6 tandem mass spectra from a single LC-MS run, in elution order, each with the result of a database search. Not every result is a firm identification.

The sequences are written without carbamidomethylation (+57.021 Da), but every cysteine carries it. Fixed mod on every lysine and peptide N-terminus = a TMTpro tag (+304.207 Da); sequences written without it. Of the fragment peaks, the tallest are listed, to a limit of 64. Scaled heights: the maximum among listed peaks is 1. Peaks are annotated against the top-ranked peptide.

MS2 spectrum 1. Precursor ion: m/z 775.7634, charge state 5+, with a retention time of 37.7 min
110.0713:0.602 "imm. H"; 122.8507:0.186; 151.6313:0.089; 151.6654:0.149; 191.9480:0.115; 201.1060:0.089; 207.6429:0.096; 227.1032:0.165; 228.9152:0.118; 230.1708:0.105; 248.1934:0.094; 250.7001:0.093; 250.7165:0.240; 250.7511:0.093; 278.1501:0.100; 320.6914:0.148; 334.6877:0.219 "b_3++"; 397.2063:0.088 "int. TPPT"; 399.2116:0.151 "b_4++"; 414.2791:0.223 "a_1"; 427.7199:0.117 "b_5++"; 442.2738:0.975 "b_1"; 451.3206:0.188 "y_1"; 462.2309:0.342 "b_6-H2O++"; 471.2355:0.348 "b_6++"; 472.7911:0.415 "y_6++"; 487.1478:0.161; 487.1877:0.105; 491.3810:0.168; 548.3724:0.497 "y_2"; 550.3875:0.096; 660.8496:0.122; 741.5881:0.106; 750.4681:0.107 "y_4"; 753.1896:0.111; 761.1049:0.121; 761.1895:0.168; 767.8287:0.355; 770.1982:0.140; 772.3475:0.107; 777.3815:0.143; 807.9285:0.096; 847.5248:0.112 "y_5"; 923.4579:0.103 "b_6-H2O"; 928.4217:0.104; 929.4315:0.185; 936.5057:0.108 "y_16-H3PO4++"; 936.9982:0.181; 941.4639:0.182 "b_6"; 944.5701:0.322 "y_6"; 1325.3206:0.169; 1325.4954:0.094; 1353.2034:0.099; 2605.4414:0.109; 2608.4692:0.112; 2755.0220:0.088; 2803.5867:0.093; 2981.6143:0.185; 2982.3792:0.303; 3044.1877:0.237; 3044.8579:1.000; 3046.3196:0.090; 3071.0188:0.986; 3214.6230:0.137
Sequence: HPEEGSPMSDGNPEHPSGQS(+79.97)HGPPTPPTTPK [0.30]; else HPEEGSPMSDGNPEHPS(+79.97)GQSHGPPTPPTTPK [0.25]; else HPEEGSPMSDGNPEHPSGQSHGPPT(+79.97)PPTTPK [0.25]; else HPEEGSPMS(+79.97)DGNPEHPSGQSHGPPTPPTTPK [0.10]
Source protein: Transcription factor SOX-10 (Sox10, Q04888) | Taxon: Mus musculus

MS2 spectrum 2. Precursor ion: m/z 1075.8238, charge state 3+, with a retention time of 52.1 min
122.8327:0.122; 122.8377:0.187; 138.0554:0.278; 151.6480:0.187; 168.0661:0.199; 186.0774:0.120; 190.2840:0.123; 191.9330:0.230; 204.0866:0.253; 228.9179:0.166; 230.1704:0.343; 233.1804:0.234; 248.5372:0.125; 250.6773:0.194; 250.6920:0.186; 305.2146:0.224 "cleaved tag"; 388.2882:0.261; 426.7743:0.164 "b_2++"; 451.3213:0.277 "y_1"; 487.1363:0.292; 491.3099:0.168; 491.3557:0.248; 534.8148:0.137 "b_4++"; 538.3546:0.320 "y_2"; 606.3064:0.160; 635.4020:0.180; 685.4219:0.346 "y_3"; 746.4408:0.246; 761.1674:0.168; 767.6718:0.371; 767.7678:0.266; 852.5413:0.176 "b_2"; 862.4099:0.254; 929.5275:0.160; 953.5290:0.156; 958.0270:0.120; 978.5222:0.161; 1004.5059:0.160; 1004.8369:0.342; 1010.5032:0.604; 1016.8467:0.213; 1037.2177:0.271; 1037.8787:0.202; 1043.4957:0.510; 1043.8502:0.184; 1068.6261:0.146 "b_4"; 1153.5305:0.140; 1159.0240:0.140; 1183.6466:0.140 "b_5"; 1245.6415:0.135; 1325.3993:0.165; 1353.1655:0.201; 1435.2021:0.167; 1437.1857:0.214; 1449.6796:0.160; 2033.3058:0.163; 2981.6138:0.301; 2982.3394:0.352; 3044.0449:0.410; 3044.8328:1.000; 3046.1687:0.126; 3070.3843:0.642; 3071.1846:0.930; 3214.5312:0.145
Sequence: KDTDDQES(+79.97)QHES(+79.97)EQDFSK [0.90]
Modified residues: phosphorylation on S8 and phosphorylation on S12 | Molecular formula: C110[13C]21H206N28[15N]6O55P2 | Precursor error: +3.9 ppm | Cleavages seen: 6 of 17 | Source protein: Potassium voltage-gated channel subfamily V member 1 (Kcnv1, Q8BZN2) | Taxon: Mus musculus | Residues the ladder does not order: K1-D2, T3-D4, Q6-D15

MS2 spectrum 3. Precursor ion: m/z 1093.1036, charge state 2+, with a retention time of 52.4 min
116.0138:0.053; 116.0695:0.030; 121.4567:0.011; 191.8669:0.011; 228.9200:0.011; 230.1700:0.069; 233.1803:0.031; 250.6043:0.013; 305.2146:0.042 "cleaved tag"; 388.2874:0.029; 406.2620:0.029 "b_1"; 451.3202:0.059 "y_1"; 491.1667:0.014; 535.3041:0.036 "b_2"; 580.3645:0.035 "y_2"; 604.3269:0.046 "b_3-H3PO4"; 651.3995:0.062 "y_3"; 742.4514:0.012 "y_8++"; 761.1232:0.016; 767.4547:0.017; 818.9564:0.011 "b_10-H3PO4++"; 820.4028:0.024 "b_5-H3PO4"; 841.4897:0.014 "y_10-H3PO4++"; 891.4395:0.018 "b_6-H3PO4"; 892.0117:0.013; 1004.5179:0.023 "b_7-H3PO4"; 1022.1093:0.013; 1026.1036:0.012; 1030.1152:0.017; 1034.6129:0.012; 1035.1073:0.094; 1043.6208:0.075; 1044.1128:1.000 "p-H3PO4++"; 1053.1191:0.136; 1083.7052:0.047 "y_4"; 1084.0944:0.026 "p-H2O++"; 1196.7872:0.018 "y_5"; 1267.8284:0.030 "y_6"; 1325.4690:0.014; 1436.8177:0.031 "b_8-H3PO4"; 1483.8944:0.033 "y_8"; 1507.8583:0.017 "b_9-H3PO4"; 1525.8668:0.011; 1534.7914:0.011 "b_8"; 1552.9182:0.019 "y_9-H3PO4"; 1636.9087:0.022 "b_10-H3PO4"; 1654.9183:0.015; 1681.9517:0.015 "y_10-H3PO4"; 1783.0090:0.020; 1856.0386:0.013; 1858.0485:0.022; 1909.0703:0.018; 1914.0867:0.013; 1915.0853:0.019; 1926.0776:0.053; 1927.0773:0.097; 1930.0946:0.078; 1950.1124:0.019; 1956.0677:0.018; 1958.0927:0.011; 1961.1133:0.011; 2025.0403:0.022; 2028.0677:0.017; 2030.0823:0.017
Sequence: TES(+79.97)SEALKAEK [0.99]
Modified residues: phosphorylation on S3 | Molecular formula: C73[13C]21H161N16[15N]6O33P | Precursor error: +3.0 ppm | Cleavages seen: 9 of 10 | Source protein: Microtubule-associated protein 1A (Map1a, Q9QYR6) | Taxon: Mus musculus | Residues the ladder does not order: S4-E5

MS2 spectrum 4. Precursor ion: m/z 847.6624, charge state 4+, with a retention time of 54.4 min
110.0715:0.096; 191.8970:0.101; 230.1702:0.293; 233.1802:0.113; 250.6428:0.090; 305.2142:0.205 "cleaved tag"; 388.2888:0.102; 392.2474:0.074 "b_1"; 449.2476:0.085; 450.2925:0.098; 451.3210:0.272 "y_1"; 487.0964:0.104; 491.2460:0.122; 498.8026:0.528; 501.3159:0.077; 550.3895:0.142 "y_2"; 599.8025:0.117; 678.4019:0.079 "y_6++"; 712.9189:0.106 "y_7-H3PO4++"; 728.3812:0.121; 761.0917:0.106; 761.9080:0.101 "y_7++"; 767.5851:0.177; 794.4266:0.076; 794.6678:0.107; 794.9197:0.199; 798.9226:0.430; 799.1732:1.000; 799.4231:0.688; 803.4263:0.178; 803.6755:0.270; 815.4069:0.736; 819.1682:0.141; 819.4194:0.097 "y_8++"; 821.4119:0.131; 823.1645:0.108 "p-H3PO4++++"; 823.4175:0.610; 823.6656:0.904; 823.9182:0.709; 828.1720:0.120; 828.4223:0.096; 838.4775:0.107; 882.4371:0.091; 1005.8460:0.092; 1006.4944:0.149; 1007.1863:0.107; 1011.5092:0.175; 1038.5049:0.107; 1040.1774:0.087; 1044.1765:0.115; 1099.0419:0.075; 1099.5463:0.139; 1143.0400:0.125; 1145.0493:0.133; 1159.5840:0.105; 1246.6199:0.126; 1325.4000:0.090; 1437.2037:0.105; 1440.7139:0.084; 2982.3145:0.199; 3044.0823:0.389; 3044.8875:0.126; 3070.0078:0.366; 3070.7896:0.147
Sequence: SGKNS(+79.97)QEDSEDS(+79.97)EEKDVK [0.45]; else SGKNSQEDS(+79.97)EDS(+79.97)EEKDVK [0.40]
Source protein: Nuclear ubiquitous casein and cyclin-dependent kinase substrate 1 (Nucks1, Q80XU3) | Taxon: Mus musculus

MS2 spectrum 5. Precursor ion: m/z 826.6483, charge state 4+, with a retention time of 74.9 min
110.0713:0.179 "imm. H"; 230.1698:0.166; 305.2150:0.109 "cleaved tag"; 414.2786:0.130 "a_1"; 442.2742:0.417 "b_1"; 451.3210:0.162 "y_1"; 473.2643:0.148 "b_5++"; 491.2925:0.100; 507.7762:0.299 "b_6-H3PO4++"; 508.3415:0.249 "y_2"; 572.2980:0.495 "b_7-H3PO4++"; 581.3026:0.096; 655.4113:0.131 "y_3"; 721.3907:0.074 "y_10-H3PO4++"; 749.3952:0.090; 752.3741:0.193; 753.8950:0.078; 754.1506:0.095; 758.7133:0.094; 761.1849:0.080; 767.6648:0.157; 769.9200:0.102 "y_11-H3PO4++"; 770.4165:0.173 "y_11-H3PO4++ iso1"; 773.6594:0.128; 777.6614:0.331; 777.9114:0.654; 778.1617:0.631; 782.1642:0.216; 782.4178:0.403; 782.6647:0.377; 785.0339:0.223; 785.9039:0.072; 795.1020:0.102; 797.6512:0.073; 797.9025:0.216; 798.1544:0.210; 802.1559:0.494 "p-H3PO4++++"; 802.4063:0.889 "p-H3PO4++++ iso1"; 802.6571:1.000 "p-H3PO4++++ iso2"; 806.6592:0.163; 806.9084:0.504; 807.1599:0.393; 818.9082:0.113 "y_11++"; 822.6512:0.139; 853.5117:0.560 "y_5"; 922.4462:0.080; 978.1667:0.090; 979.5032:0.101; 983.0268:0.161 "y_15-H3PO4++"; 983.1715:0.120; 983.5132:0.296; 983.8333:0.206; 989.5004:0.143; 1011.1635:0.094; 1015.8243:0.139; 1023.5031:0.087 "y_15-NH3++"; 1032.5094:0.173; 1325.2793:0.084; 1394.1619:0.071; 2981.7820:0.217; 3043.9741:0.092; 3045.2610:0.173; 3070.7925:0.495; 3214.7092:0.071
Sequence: HPSYRS(+79.97)EPSLEPESFRS(+79.97)PTFGK [0.75]; else HPSYRS(+79.97)EPSLEPES(+79.97)FRSPTFGK [0.10]
Source protein: Palmitoyltransferase ZDHHC5 (Zdhhc5, Q8VDZ4) | Taxon: Mus musculus

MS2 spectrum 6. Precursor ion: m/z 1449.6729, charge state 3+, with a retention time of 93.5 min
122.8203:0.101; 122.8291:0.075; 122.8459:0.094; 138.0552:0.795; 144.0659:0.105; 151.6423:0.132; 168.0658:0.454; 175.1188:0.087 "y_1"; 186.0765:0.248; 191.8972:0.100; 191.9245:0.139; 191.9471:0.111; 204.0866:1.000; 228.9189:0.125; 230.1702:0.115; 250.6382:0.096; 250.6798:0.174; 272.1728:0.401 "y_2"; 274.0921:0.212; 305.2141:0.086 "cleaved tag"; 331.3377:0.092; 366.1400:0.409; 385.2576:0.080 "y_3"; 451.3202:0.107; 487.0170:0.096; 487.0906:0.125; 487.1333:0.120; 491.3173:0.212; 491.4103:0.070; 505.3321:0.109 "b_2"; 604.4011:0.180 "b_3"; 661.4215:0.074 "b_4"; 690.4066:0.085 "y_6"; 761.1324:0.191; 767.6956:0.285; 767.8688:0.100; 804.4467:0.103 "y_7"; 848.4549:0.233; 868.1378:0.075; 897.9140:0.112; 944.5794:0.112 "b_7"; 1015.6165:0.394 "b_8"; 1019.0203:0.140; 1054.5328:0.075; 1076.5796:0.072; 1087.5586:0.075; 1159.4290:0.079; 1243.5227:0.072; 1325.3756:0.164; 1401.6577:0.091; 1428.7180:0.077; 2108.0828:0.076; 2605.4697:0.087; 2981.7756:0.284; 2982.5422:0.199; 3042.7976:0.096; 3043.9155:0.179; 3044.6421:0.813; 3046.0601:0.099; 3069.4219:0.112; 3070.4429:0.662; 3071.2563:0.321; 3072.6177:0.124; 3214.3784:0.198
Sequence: TVVGPSVAPGNTAPS(+79.97)PSSPTSPTPDGTASS(+79.97)EMNNPHAIPR [0.05]; else TVVGPSVAPGNTAPS(+79.97)PSSPTS(+79.97)PTPDGTASSEMNNPHAIPR [0.05]; else TVVGPSVAPGNTAPS(+79.97)PSS(+79.97)PTSPTPDGTASSEMNNPHAIPR [0.05]; else TVVGPSVAPGNTAPS(+79.97)PSSPTSPTPDGTAS(+79.97)SEMNNPHAIPR [0.05]

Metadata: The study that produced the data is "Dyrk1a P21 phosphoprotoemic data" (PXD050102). Taxon: Mus musculus. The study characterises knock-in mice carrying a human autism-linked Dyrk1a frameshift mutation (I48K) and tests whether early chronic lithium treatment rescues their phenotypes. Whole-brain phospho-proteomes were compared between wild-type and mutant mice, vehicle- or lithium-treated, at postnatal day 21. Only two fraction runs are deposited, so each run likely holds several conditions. Experimental condition: material: whole brain; time: postnatal day 21; extract: phosphopeptide immunoaffinity enrichment. Digest: trypsin. The instrument was Orbitrap Fusion, and the fragmentation method was HCD.